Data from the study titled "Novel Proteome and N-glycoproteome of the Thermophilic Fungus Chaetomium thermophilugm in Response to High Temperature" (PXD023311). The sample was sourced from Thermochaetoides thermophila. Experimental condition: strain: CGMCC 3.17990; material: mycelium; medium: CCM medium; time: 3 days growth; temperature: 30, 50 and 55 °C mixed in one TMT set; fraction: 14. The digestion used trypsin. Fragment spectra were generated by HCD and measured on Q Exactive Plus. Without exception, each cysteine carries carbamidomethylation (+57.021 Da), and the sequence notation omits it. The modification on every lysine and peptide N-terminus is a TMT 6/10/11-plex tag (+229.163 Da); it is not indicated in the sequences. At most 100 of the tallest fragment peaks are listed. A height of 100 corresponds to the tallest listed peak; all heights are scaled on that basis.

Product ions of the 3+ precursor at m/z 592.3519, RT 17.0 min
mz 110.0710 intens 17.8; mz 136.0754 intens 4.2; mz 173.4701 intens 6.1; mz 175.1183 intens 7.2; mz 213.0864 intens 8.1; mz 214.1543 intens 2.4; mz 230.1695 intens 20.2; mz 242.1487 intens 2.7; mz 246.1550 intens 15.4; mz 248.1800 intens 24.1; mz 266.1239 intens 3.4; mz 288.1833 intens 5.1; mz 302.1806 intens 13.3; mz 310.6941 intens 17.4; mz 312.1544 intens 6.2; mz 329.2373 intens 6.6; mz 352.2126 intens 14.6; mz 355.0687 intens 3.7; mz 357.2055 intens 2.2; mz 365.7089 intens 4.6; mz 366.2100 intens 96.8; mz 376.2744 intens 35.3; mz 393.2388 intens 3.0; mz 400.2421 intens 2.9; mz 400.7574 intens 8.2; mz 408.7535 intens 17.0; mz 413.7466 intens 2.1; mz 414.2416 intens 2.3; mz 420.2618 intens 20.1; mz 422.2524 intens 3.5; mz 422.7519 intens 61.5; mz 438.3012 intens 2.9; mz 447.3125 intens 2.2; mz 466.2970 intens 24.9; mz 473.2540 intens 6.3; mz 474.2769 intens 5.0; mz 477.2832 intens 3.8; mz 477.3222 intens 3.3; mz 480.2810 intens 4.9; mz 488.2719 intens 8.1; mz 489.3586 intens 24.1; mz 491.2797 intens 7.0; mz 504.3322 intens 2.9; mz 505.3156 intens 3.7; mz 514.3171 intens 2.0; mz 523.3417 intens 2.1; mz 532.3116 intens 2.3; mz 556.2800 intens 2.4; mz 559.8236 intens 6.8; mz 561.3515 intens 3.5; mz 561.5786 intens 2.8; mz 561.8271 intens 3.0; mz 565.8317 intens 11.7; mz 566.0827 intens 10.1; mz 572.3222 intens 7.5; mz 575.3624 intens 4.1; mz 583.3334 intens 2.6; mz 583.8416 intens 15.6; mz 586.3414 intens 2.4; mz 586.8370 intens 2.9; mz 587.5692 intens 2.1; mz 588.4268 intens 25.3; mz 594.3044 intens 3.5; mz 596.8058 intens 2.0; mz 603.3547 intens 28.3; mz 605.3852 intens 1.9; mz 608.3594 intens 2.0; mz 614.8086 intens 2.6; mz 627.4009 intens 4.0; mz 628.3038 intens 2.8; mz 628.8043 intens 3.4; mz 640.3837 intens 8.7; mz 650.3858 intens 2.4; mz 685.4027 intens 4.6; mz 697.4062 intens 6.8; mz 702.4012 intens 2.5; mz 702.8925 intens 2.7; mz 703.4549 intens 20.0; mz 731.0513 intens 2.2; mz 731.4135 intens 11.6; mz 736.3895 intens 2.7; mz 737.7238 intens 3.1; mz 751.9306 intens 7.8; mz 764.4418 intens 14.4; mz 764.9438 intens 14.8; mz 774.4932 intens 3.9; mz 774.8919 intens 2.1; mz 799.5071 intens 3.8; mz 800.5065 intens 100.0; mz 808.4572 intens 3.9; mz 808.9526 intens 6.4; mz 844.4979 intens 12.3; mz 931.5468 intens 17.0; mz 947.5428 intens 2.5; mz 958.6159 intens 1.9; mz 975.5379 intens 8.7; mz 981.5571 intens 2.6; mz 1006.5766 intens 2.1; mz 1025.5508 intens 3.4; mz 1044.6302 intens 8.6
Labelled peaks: y5 at 800.5065, b4(2+) at 366.2100, b5(2+) at 422.7519, y1 at 376.2744, b3 at 603.3547, y3 at 588.4268, b2 at 466.2970, y2 at 489.3586, tag ion at 230.1695, y4 at 703.4549, imm. H at 110.0710, y6 at 931.5468, b3(2+) at 302.1806, b5 at 844.4979, b4 at 731.4135, b6 at 975.5379, y7 at 1044.6302, y5(2+) at 400.7574, b6(2+) at 488.2719, int(PD) at 213.0864, b1 at 329.2373, int(PDV) at 312.1544, a3 at 575.3624, int(HQ) at 266.1239, a2 at 438.3012, int(QL) at 242.1487, a6 at 947.5428, precursor-H2O(3+) at 586.3414, int(QL-CO) at 214.1543, b5-NH3(2+) at 414.2416, b4-H2O(2+) at 357.2055, b5-H2O(2+) at 413.7466
Best match: VHHQLMPDVLK (confidence 0.99)
Modifications: only the fixed ones
Monoisotopic mass: 1774.0329 Da
Error: +0.5 ppm
Source protein: Gamma-glutamyltranspeptidase-like protein (CTHT_0004630, G0RXX5)
Protein's organism: Chaetomium thermophilum
Measured neutral mass: 1774.034 Da